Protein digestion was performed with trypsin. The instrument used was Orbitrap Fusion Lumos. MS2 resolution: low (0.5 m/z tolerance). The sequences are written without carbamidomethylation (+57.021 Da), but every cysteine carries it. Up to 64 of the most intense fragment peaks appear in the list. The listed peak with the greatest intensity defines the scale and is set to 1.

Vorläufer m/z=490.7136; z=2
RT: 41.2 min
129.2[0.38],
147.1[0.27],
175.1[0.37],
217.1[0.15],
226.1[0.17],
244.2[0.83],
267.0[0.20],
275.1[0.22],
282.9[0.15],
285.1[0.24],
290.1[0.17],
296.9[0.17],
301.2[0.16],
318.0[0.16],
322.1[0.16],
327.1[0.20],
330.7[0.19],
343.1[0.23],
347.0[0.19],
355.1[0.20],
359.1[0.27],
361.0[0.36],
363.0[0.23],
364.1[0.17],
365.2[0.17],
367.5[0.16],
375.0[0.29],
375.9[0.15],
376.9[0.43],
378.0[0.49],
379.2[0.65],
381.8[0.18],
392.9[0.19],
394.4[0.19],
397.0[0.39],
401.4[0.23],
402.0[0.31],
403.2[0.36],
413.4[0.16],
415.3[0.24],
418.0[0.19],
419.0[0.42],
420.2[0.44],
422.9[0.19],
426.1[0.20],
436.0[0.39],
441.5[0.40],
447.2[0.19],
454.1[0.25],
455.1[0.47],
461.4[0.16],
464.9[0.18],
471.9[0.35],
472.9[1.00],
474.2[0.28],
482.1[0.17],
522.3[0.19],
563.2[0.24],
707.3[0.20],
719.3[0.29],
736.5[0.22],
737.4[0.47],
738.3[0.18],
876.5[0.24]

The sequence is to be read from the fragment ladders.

Neutral precursor mass: 979.413 Da, from m/z 490.7136 at charge 2+.

For the y series, read from the C-terminus and start from water plus a proton (19.018):
y1 175.1: +156.1 = R
y2 290.1: +115.0 = D
y3 403.2: +113.1 = L/I
y4 563.2: +160.0 = C(+57.02)
y6 737.4: +174.2 = a mass that would fit S + S
Last y -> MH+ (whole peptide): 243.0 = perhaps D + K/Q, or E + N, or G + W, or R + S (order unknown)

The b series goes from the N-terminus, and its starting value is a proton (1.007):
b2 244.2: +243.2 = perhaps D + K/Q, or E + N, or G + W, or R + S (order unknown)
b4 418.0: +173.8 = a mass that would fit S + S

Together the steps give [243.2 Da][173.8 Da]CLDR, with each open stretch written as its mass. Mass does not tell L from I, so L stands for either.

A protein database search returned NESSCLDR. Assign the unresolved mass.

243.2 = NE (calculated 243.086)
173.8 = SS (calculated 174.064)
The whole peptide comes to 979.403 Da, against 979.413 measured.

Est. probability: 99%
Fragment ions:
* 175.1 = y1
* 226.1 = b2-H2O
* 244.2 = b2
* 290.1 = y2
* 403.2 = y3
* 418.0 = b4
* 482.1 = p-H2O++
* 563.2 = y4
* 737.4 = y6
* 738.3 = y6 isotope